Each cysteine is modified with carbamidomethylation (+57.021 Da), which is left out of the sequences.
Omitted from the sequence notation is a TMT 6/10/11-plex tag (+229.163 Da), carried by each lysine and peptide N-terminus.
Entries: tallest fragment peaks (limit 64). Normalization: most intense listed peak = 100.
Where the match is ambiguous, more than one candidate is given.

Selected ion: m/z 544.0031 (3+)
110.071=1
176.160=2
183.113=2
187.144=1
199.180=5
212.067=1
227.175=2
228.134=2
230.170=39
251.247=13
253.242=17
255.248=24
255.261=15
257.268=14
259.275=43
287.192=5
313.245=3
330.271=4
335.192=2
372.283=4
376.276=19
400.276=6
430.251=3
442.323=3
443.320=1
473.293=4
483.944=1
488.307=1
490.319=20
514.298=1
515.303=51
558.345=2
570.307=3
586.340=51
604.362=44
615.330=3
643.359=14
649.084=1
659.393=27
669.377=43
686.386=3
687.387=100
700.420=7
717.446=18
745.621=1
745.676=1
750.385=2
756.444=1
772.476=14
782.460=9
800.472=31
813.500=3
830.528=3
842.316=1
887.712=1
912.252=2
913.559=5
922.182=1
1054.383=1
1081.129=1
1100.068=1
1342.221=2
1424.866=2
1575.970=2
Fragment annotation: 376.28 y1 +K | 490.32 y2 +N | 604.36 y3 +N | 717.45 y4 +L | 830.53 y5 +L | 287.19 b1 +G | 400.28 b2 +L | 515.30 b3 +D | 586.34 b4 +A | 687.39 b5 +T | 800.47 b6 +I | 913.56 b7 +L | 473.29 y2-NH3 | 700.42 y4-NH3 | 813.50 y5-NH3 | 669.38 b5-H2O | 782.46 b6-H2O | 372.28 a2 | 558.35 a4 | 659.39 a5 | 772.48 a6 | 199.18 int IL-CO | 227.18 int IL | 228.13 int LN | 230.17 intact tag
Sequence: GLDATILLNNK
Confidence: very high, 99%
Mods: only the fixed ones
Chemical formula: C67[13C]8H130N16[15N]2O21
Calculated mass: 1628.9867 Da
Mass error: +0.5 ppm
Intensity explained: 72%
Bonds covered: 10 of 10
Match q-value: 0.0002
Protein match: Ribonuclease T2 (MGAL_10B012885, A0A8B6GFK3)
Taxon: Mytilus galloprovincialis
Measured neutral mass: 1628.987 Da

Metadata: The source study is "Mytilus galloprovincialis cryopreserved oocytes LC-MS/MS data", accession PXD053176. The sample material stems from Mytilus galloprovincialis. Sample details: material: oocytes; multiplexed conditions: seawater control, DMSO 1.5 M, ethylene glycol 1.5 M, each cryoprotectant with flash freezing or monitored slow freezing; fraction: 6. Cleavage enzyme: trypsin. Spectrometer: LTQ Orbitrap Elite.